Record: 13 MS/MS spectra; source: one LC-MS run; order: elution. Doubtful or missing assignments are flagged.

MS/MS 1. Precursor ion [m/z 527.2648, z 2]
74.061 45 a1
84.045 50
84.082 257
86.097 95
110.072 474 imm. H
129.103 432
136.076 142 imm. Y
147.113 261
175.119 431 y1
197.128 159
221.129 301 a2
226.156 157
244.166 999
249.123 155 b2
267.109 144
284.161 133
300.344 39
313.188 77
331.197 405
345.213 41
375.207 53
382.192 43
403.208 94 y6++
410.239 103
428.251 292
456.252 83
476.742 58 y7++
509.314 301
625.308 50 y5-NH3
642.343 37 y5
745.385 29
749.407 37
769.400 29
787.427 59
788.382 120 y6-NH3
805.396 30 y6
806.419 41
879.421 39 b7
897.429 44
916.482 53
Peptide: TFYSHSRR
Confidence in the match: 65%

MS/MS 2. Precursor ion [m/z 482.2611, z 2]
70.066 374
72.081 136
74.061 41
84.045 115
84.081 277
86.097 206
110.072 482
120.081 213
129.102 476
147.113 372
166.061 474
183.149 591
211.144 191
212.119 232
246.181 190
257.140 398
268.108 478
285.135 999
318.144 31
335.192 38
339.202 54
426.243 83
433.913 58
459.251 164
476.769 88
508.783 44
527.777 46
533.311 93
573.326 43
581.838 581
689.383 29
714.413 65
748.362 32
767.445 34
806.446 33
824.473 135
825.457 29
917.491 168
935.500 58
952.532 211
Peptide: unassigned

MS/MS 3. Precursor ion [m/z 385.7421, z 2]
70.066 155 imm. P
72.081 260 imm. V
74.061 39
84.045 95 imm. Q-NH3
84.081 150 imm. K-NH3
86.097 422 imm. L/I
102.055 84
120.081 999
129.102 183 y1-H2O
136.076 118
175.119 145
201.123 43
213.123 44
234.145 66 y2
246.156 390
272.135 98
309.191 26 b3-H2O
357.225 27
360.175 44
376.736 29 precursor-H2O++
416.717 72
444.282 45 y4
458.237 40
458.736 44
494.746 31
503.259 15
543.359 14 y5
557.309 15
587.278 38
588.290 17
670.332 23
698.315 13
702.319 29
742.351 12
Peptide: QVVPISK
Confidence in the match: 60%

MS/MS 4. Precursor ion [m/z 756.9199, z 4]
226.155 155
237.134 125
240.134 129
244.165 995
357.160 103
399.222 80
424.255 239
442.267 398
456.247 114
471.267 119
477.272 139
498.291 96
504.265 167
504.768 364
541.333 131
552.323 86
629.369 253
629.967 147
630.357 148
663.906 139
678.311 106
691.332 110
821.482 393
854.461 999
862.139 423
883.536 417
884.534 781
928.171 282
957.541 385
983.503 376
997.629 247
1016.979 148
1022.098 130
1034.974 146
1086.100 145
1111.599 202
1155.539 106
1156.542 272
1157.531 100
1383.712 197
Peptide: unidentified

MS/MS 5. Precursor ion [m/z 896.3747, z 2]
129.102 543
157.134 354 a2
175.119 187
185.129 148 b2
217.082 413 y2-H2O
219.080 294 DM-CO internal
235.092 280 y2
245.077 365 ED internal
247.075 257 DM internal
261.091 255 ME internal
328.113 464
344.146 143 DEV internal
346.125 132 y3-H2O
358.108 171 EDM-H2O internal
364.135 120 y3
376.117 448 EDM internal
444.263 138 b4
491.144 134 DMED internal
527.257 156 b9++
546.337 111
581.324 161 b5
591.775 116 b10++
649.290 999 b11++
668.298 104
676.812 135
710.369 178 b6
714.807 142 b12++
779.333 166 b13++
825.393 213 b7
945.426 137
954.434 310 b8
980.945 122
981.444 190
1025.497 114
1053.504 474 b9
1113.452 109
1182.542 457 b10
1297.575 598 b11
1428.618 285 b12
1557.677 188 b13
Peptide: ALKMHEDEVEDMEDT
Confidence in the match: 99%
Elemental formula: C72H114N18O31S2
Source protein: Probable JmjC domain-containing histone demethylation protein 2C (Jmjd1c, Q69ZK6)

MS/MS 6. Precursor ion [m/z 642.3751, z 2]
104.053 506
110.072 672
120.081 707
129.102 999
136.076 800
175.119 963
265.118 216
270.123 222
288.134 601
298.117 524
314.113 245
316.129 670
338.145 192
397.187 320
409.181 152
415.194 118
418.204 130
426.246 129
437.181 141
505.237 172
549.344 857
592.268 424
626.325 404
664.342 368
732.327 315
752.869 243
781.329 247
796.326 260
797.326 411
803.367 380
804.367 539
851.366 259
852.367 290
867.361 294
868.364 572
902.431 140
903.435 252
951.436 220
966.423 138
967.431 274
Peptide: unidentified

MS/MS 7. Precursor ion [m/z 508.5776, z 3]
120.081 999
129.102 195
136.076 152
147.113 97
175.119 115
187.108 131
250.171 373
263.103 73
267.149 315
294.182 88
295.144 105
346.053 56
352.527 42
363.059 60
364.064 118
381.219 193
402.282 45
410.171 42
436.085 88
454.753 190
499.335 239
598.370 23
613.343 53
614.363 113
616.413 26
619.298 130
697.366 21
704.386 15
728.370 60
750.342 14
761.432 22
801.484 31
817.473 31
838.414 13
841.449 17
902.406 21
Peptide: unknown

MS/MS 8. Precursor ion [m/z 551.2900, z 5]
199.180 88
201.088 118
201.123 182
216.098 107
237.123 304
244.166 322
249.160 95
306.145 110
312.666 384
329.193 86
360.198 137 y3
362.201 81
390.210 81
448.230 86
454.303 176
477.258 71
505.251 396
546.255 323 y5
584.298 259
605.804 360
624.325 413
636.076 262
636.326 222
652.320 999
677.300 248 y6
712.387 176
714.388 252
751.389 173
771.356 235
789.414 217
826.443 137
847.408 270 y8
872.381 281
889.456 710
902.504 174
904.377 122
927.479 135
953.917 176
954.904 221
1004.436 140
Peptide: LVVLPFRRESLAEEHEGLMGEGQR
Confidence in the match: 60%

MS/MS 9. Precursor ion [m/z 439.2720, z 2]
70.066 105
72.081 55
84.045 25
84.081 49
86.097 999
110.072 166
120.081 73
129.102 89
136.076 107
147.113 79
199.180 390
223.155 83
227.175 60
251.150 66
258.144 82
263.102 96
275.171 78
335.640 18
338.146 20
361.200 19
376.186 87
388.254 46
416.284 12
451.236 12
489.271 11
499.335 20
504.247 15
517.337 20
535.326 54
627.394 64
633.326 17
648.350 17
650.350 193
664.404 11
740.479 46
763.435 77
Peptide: not identified

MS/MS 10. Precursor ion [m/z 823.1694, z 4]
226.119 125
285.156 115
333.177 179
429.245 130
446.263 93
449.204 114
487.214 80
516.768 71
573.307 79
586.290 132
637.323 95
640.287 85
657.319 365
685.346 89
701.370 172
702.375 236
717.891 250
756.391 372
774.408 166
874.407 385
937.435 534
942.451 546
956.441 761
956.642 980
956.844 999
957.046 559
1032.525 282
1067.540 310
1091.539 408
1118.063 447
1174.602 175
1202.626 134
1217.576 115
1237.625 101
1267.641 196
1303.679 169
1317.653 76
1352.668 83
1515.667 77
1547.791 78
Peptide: unidentified

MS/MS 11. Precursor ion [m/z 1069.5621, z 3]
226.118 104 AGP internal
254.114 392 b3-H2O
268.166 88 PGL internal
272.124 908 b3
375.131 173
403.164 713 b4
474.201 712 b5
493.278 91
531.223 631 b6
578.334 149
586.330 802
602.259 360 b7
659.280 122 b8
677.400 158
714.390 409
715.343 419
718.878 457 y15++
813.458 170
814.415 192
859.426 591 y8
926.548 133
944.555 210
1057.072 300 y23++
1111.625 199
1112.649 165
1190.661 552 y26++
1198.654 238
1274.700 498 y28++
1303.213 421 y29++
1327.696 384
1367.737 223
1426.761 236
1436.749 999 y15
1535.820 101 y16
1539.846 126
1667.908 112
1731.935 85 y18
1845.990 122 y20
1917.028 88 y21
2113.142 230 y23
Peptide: [Acetyl]-ASAMAGAGPAPGLPVAGGPVVPGPGVGIPGKSGEER
Confidence in the match: 90%
Elemental formula: C140H228N40O44S
Source protein: RNA-binding protein 42 (Rbm42, Q91V81)

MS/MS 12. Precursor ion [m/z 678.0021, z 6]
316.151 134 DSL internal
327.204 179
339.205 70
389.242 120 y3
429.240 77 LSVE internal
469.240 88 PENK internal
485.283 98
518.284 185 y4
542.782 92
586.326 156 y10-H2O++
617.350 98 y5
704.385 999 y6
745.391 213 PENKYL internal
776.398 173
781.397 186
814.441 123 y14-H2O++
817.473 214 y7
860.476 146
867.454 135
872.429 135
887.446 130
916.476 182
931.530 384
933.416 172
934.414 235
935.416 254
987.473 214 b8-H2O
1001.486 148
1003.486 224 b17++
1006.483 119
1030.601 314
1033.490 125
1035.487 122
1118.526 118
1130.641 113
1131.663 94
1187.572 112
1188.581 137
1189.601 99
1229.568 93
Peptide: MEPENKYLPELMAEKDSLDPSFTHAMQLLSVEIEK
Confidence in the match: 60%

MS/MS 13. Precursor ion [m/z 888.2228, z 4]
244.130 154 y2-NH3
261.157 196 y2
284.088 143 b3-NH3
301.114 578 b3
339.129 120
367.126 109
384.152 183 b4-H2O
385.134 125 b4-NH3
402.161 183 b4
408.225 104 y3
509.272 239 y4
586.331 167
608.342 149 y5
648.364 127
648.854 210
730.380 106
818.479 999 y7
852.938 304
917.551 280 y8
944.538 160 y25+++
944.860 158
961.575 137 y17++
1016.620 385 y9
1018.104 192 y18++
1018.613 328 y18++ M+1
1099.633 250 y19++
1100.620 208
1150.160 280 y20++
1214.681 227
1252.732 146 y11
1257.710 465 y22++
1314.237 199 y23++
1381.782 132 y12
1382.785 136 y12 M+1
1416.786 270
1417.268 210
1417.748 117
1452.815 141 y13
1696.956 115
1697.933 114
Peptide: NGETMSVGFLSQTYLEVIKAEHVVVPIVTFNK
Confidence in the match: 99%
Elemental formula: C162H257N39O48S
Source protein: MORC family CW-type zinc finger protein 3 (Morc3, F7BJB9)

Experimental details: Source species: Mus musculus. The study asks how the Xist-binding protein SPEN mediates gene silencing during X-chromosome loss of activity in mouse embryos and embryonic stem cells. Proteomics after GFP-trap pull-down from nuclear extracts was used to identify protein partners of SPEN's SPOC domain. Sample details: material: nuclear extract; extract: GFP-trap immunoprecipitate. The proteins were cleaved with trypsin. Instrument = Q Exactive HF-X; fragmentation = HCD.